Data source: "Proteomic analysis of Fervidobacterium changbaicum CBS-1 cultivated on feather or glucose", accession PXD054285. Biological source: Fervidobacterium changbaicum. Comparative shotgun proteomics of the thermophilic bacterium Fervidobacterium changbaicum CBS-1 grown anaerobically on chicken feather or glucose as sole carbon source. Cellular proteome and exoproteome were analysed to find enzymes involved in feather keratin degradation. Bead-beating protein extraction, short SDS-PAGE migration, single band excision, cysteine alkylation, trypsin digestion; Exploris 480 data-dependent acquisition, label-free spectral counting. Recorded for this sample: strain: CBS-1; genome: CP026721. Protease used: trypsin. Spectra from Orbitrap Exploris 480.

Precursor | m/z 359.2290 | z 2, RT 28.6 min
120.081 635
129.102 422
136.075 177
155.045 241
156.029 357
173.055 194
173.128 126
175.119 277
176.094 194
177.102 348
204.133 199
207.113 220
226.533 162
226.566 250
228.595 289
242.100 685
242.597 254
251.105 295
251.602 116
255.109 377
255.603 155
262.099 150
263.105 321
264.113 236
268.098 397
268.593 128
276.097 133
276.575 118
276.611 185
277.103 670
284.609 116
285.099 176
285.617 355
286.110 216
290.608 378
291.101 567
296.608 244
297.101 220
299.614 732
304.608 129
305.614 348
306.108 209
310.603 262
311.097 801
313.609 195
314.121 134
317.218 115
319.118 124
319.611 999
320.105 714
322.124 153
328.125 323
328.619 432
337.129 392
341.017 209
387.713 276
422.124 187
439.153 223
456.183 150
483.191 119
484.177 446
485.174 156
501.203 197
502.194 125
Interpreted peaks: 204.133 [y_2], 317.218 [y_3], 129.102 [y_1-H2O], 173.128 [a_2]
Best candidate: VTSLIGK (fair)
Neutral mass: 716.443 Da